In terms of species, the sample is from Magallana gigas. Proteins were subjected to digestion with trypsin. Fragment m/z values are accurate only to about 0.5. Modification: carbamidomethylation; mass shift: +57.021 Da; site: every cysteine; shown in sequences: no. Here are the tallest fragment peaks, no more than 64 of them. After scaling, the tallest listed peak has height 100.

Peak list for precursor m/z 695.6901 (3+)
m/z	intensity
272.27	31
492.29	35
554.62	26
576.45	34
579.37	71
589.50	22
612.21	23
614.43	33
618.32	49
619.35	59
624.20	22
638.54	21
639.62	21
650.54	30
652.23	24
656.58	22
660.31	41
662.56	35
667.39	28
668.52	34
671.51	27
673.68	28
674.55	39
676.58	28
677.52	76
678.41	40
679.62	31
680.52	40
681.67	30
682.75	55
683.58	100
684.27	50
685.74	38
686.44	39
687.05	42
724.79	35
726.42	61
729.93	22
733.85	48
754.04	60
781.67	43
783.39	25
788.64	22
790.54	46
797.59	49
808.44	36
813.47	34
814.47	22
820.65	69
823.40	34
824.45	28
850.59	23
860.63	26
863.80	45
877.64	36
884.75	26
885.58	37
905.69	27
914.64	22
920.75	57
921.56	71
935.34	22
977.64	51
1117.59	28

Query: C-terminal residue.
Lysine, symbol K.

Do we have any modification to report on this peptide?
Yes, list oxidation on M19.

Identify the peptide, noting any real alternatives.
1. SGLTFITSGIDGPLFSPTM(+15.99)K (0.99)

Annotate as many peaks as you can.
y4 at 492.29, y5 +S at 579.37, y6 +F at 726.42, y13++ at 683.58, y14++ +T at 733.85, y15++ +I at 790.54, y17++ +TF at 914.64, b6 at 619.35, b10 at 977.64, b13++ +DGP at 624.20, b14++ +L at 680.52, b15++ +F at 754.04, b16++ +S at 797.59, y17-H2O++ at 905.69, b14-H2O++ at 671.51, b16-H2O++ at 788.64